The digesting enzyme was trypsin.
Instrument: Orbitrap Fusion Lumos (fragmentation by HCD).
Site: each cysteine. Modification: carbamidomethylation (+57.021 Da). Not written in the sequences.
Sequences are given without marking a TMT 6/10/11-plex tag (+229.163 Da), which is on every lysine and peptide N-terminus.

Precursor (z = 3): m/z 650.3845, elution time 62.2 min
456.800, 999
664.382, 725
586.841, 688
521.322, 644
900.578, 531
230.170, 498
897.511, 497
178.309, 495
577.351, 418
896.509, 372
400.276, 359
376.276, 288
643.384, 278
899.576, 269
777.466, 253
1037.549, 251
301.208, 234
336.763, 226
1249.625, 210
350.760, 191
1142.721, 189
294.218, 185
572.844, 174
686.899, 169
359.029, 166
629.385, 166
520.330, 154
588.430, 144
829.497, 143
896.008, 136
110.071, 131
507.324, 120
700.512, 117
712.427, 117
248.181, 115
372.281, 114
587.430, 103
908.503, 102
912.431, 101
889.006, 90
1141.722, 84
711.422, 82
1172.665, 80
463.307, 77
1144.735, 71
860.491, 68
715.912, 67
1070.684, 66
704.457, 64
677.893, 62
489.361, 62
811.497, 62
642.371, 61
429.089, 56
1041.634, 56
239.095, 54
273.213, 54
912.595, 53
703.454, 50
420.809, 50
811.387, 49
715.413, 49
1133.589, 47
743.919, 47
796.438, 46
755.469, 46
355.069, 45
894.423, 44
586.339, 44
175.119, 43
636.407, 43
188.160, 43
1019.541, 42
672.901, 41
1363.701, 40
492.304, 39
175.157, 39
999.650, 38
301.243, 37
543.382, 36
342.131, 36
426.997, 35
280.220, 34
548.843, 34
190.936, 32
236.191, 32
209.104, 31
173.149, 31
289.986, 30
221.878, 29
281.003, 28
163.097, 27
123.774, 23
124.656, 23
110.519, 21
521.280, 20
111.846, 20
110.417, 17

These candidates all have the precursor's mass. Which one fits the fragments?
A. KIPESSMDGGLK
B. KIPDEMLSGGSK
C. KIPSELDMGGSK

Select B (KIPDEMLSGGSK). Per candidate, the matched b and y ions number 8 for A, 23 for B and 13 for C.

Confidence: 99%
Peak identities: b4++ 456.800; y5 664.382; b6++ 586.841; b5++ 521.322; intact tag 230.170; y4 577.351; y1 376.276; b7++ 643.384; y6 777.466; y8 1037.549; y10 1249.625; b2++ 350.760; b1++ 294.218; b8++ 686.899; y3 520.330; b2 700.512; b1 587.430; y7 908.503; b6 1172.665; y2 463.307; b9++ M+1 715.912; b8-H2O++ 677.893; b5 1041.634; b4 912.595; b9++ 715.413; b10++ 743.919; y8-H2O 1019.541; int. PDE 342.131
Further peaks fit a co-eluting peptide: AVPVDVIK/2 at m/z 649.93, with b2 400.276; y2 489.361; y3 588.430; y4 703.454; b5 711.422; y6 899.576